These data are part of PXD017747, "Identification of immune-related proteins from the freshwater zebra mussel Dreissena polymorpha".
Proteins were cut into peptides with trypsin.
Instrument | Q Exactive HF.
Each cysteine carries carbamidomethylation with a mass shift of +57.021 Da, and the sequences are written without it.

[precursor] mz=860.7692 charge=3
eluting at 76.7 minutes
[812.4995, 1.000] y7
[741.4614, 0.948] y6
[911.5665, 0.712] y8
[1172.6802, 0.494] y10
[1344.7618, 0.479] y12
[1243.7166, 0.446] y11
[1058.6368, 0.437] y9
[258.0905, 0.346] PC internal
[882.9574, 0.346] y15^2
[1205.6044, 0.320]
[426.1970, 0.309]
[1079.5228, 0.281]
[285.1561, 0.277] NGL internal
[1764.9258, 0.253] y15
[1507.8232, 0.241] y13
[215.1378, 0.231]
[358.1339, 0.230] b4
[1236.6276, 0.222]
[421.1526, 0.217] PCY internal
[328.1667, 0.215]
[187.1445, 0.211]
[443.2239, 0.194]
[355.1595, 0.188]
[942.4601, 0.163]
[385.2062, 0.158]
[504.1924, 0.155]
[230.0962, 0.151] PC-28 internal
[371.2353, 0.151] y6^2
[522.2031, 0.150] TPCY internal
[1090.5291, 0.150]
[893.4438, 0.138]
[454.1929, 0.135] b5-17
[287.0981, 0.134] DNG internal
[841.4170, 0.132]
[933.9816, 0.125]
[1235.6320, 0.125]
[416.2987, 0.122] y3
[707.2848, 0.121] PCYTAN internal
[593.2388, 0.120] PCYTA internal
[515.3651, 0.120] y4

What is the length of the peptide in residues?
Its length is 23 residues.

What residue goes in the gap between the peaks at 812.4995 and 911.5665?
Gap of 99.0670 observed, consistent with residue mass 99.0684 for valine (V).

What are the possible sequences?
1) ADNGLLMTPCYTANFVAPEVLKR (very high)

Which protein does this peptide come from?
Ribosomal protein S6 kinase (DPMN_046043, A0A9D4I1X2), residues 564 to 586.

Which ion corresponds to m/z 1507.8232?
Peak at m/z 1507.8232, assigned y13: the last 13 residues (YTANFVAPEVLKR), charge 1+.

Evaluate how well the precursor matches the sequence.
The error is -0.7 ppm, given a calculated m/z of 860.7698.